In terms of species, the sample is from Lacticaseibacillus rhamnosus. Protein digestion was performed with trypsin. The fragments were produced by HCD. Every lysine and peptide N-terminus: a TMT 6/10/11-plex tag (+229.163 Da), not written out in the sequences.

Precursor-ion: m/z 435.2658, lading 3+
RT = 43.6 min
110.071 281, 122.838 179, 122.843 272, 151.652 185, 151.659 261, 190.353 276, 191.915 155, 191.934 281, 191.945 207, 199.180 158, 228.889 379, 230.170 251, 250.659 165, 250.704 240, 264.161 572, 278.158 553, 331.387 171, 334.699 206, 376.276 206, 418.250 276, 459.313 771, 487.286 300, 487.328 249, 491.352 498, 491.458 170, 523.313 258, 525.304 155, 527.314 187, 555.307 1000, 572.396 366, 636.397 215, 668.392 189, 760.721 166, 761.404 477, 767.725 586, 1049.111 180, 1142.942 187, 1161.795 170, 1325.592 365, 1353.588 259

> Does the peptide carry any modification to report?
Yes, the peptide carries oxidation on M6.

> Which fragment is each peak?
y1 = 376.28; y2 = 523.31; y3 = 636.40; y6++ = 487.29; b2 = 418.25; b3 = 555.31; b3++ = 278.16; b4 = 668.39; b4++ = 334.70; y2-CH4SO = 459.31; y3-CH4SO = 572.40; a3 = 527.31; H immonium = 110.07; whole tag = 230.17

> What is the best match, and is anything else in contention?
TSHLIM(+15.99)K, 0.99

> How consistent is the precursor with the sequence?
The mass error is +1.6 ppm, as the calculated m/z is 435.2651.

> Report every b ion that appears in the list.
b2, b3 and b4.

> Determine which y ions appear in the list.
y1, y2, y3 and y6.

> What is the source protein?
S9 family peptidase (HWN39_06010, A0A7Y7QFD5), residues 173 to 179; number of other genes with the same peptide: 3.